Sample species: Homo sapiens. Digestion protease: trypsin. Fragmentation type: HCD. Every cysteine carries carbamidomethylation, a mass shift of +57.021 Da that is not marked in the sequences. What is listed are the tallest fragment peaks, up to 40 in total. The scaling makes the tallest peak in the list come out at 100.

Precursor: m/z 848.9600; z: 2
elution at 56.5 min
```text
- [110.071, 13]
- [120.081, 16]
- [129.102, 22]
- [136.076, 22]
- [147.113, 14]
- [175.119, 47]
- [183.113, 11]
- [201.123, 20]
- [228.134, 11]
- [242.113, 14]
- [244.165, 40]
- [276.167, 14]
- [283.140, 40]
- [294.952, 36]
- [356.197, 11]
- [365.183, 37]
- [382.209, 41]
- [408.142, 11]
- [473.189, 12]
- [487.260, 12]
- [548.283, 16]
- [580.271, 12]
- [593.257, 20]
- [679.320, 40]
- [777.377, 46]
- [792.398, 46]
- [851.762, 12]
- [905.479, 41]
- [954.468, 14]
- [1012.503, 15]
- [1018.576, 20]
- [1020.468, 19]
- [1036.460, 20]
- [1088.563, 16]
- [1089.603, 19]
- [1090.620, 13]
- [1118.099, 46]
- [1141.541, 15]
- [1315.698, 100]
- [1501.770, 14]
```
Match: VPANPEALLLMASSQR
Posterior probability: 90%
Lower-ranked matches: none in contention
Modified residues: none
Theoretical neutral mass: 1695.8978 Da
Mass error: +4.5 ppm
Bond coverage: 7 of 15
Organism: Homo sapiens
Precursor neutral mass: 1695.905 Da
Order not shown by the fragments: V1-N4, P5-E6, A7-L8, A12-Q15
Fragment assignments: 175.119 = y1, 283.140 = PAN internal, 365.183 = b4-NH3, 382.209 = b4, 548.283 = y5, 580.271 = PANPEA internal, 679.320 = y6, 792.398 = y7, 905.479 = y8, 1018.576 = b10, 1089.603 = y10, 1315.698 = y12